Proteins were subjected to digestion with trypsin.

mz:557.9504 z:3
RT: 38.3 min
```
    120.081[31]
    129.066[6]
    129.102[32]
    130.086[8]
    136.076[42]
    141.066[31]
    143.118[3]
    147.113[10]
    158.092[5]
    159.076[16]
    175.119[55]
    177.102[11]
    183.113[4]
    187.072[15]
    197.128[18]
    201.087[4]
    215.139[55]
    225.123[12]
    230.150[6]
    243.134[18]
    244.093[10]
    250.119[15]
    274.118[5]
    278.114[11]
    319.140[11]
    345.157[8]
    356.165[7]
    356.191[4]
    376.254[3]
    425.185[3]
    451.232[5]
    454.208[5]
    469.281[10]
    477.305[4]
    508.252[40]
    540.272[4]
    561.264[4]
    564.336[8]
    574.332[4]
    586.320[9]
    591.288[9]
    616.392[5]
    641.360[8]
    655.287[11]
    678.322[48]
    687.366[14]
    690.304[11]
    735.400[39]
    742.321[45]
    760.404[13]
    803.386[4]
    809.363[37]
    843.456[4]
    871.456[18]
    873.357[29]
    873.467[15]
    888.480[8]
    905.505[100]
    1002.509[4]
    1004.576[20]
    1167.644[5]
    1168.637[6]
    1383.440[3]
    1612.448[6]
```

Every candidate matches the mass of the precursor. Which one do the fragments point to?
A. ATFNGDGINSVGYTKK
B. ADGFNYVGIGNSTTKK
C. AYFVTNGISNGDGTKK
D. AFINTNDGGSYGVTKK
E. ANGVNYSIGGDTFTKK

Answer: B

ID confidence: 0.99
Fragment ions: 120.081 [imm. F] | 129.102 [y1-H2O] | 130.086 [y1-NH3] | 136.076 [imm. Y] | 147.113 [y1] | 159.076 [a2] | 187.072 [b2] | 230.150 [y4-H2O 2+] | 244.093 [b3] | 319.140 [internal-GFN] | 376.254 [y3] | 425.185 [internal-FNY] | 477.305 [y4] | 564.336 [y5] | 735.400 [y7] | 888.480 [y9-NH3] | 905.505 [y9] | 1004.576 [y10] | 1167.644 [y11] | 1168.637 [y11 isotope]
Likely interfering peptide: IRELETELEEEQR (3+, m/z 558.62): 175.119 [y1] | 561.264 [y4] | 641.360 [b5] | 690.304 [y5] | 803.386 [y6] | 871.456 [b7]